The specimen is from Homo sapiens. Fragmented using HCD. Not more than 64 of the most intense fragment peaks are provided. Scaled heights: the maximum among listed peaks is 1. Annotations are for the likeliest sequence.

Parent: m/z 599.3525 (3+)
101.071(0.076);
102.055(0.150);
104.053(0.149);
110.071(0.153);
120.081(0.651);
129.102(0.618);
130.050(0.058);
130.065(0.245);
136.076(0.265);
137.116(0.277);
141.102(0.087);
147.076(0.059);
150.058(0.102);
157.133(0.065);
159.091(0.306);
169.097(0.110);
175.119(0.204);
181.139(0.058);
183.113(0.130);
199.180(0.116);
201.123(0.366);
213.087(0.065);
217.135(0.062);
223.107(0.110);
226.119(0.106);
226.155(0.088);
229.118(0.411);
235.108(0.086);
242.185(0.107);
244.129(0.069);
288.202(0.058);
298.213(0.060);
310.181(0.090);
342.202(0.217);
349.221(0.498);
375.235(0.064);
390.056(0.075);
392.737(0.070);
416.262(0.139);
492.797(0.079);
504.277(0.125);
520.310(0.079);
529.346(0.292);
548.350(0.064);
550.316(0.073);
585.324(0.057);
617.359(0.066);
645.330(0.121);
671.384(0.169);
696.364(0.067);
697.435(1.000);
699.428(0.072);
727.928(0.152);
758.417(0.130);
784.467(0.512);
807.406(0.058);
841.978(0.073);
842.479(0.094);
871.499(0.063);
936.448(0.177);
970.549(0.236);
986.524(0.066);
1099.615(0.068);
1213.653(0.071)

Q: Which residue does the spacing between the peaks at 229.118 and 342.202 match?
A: A gap of 113.084 fits leucine or isoleucine (L/I), residue mass 113.084.

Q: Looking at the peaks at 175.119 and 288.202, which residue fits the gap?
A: The gap is 113.083, which matches leucine or isoleucine (L/I), residue mass 113.084.

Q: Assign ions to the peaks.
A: 175.119 [y1+] | 288.202 [y2+] | 416.262 [y3+] | 529.346 [y4+] | 697.435 [y6+] | 349.221 [y6++] | 784.467 [y7+] | 392.737 [y7++] | 970.549 [y8+] | 671.384 [y11++] | 727.928 [y12++] | 841.978 [y14++] | 229.118 [b2+] | 342.202 [b3+] | 1099.615 [b9+] | 550.316 [b9++] | 201.123 [a2+] | 141.102 [int(PA-CO)] | 169.097 [int(PA)] | 242.185 [int(LK)] | 244.129 [int(KD)] | 101.071 [immonium Q] | 159.091 [immonium W] | 842.479 [y14++ iso1]

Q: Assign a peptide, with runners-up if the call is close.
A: LDILKDKWSPALQIR
Estimated probability: 99%

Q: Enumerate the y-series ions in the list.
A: y1, y2, y3, y4, y6, y7, y8, y11, y12 and y14.

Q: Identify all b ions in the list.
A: b2, b3 and b9.

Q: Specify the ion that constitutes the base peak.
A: The ion y6+ accounts for m/z 697.435: the last 6 residues (PALQIR), charge 1+.